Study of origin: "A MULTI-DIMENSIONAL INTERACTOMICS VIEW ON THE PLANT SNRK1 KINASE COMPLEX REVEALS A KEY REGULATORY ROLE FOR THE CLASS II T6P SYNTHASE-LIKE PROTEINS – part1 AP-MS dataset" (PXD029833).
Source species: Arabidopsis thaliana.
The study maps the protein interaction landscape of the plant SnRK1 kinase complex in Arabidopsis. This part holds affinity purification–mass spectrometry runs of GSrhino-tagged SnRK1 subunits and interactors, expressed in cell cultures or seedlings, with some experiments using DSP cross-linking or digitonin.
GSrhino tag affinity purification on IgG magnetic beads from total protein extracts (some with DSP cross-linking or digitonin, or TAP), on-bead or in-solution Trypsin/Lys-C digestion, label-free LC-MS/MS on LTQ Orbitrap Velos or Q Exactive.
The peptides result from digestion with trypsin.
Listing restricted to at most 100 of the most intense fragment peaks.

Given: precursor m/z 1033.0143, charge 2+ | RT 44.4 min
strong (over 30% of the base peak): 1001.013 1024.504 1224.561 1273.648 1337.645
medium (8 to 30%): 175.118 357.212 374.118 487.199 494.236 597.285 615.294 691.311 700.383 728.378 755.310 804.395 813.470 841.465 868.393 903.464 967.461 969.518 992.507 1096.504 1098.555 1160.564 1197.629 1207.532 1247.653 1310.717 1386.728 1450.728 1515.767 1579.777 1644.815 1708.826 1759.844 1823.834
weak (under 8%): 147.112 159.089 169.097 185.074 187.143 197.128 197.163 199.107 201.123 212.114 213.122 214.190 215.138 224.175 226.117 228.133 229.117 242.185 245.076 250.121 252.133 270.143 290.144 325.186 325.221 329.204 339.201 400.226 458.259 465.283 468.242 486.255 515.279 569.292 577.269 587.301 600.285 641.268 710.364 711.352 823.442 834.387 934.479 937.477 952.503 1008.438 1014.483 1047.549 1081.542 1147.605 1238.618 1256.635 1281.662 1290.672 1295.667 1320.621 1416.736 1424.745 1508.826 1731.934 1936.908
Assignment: KIDEEILQEVINM(ox)GFDR
P(correct): 0.99
Mods: oxidation on M13
Elemental formula: C89H145N23O31S
Calculated mass: 2064.0198 Da
Error: -2.8 ppm
Stretches of unproven order: G14-F15
Explained peaks:
175.118  y1
290.144  y2
494.236  y4
641.268  y5
755.310  y6
868.393  y7
967.461  y8
1096.504  y9
1224.561  y10
1337.645  y11
1450.728  y12
1579.777  y13
1708.826  y14
1823.834  y15
1936.908  y16
242.185  b2
357.212  b3
486.255  b4
615.294  b5
728.378  b6
841.465  b7
969.518  b8
1098.555  b9
1197.629  b10
1310.717  b11
1424.745  b12
577.269  y5-CH4SO
691.311  y6-CH4SO
804.395  y7-CH4SO
903.464  y8-CH4SO
1160.564  y10-CH4SO
1207.532  y10-NH3
1273.648  y11-CH4SO
1320.621  y11-NH3
1386.728  y12-CH4SO
1515.767  y13-CH4SO
1644.815  y14-CH4SO
1759.844  y15-CH4SO
224.175  b2-H2O
339.201  b3-H2O
468.242  b4-H2O
597.285  b5-H2O
710.364  b6-H2O
711.352  b6-NH3
952.503  b8-NH3
1081.542  b9-NH3
214.190  a2
458.259  a4
587.301  a5
700.383  a6
813.470  a7
1001.013  p-CH4SO++
1024.504  p-NH3++
201.123  int. ID-CO
228.133  int. IN
229.117  int. ID
245.076  int. DE
374.118  int. DEE
487.199  int. IDEE